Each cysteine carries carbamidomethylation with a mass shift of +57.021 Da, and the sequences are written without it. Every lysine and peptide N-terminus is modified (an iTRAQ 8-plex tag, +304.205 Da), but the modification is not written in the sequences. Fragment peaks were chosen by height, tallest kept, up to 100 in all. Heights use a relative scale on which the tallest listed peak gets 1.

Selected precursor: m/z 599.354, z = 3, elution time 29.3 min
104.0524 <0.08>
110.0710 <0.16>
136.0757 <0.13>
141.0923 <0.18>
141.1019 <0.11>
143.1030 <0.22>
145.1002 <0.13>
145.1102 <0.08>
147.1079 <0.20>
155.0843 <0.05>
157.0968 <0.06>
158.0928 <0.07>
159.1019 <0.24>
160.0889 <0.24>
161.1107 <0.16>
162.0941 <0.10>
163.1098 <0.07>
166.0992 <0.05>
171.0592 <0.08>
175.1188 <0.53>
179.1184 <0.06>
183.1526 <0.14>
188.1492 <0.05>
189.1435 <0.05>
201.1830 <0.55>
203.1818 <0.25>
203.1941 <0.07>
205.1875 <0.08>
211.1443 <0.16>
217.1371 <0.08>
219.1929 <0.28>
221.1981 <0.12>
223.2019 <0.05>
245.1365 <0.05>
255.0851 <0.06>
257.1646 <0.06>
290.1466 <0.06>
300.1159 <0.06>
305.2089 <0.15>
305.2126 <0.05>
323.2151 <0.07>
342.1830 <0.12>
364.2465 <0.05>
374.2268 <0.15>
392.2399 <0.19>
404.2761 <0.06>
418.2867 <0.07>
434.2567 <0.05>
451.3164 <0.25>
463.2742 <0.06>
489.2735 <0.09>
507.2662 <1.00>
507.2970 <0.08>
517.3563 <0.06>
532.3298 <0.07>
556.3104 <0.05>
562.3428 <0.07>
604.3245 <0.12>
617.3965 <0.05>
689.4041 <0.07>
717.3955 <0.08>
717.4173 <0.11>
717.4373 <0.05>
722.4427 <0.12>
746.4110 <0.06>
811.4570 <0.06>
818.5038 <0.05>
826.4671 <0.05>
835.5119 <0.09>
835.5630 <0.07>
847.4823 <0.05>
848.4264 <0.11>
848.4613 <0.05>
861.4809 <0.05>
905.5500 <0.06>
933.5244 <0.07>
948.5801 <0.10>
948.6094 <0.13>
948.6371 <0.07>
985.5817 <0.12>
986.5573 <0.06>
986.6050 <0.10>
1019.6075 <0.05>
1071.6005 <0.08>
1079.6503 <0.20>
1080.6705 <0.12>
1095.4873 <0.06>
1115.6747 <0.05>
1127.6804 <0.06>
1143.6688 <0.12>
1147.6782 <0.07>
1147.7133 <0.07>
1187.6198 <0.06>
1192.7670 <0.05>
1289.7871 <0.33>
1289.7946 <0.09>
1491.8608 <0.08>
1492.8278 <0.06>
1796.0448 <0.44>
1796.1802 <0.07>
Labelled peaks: 104.0524 immonium M, 158.0928 y1-NH3, 175.1188 y1, 290.1466 y2, 305.2126 whole tag, 342.1830 int(PIM), 364.2465 a1, 392.2399 b1, 507.2662 b2, 604.3245 b3, 717.4173 b4, 722.4427 y3, 818.5038 y4-NH3, 848.4613 b5, 948.6094 y5, 1079.6503 y6, 1289.7946 y8, 1796.0448 precursor
Suggested sequence: SDPIMLLKDR
Chance of being right: 99%
Chemical formula: C65[13C]14H138N20[15N]2O22S
Theoretical neutral mass: 1795.0487 Da
Explained intensity: 29%
Cleavages seen: 8 of 9
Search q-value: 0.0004
Source protein: Pyruvate dehydrogenase E1 component subunit alpha, somatic form, mitochondrial (Pdha1, P35486)
Residues: 314-323
Observed mass: 1795.040 Da

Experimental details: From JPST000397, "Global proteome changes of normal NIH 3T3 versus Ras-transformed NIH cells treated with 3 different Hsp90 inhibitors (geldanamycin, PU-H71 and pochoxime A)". Sample origin: Mus musculus. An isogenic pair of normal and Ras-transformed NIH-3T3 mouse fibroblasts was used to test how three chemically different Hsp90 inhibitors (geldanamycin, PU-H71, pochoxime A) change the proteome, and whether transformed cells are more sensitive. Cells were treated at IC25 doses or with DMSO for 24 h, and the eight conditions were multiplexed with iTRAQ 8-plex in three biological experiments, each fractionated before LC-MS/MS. Experimental condition: material: cultured fibroblast cells; time: 24 h treatment; medium: DMEM with 10% fetal bovine serum; mixed in run: normal NIH-3T3 and Ras-transformed NIH-3T3 cells treated with vehicle (DMSO), geldanamycin, PU-H71 or pochoxime A. Digestion: trypsin. Acquisition instrument: TripleTOF 5600.